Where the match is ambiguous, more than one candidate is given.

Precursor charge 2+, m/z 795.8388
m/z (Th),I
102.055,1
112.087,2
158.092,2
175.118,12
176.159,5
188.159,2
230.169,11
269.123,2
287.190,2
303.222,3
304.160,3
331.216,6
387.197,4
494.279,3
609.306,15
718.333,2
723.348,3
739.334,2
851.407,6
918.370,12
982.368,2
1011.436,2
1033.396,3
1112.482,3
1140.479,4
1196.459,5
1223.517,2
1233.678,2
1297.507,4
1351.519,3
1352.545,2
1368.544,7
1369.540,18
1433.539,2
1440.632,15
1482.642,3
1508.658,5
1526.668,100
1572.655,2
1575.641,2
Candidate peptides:
  (+229.16)-TYDNQC(+57.02)EM(+15.99)ER	confident, 99%
Modified residues: a TMT 6/10/11-plex tag on the N-terminus, carbamidomethylation on C6 and oxidation on M8
Formula: C60[13C]4H100N17[15N]O25S2
Calculated monoisotopic mass: 1589.6653 Da
Share of listed intensity explained: 37%
Backbone bonds with an ion: 9 of 9
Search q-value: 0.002
Order not shown by the fragments: none
Peak assignments: y1 175.118 | y2 304.160 | y7 982.368 | b1 331.216 | b2 494.279 | b3 609.306 | b4 723.348 | b5 851.407 | b6 1011.436 | b7 1140.479 | y1-NH3 158.092 | y3-CH4SO 387.197 | y7-CH4SO 918.370 | y8-CH4SO 1033.396 | y9-CH4SO 1196.459 | b8-CH4SO 1223.517 | a1 303.222 | a7 1112.482 | imm. E 102.055 | imm. R-NH3 112.087 | cleaved tag 230.169

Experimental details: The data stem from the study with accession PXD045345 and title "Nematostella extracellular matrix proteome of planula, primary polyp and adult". The material is from Nematostella vectensis. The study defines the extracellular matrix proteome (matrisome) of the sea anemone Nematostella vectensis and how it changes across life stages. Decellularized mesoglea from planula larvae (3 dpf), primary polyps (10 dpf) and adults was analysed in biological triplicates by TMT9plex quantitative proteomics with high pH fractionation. Protease used: trypsin. Source instrument: Q Exactive.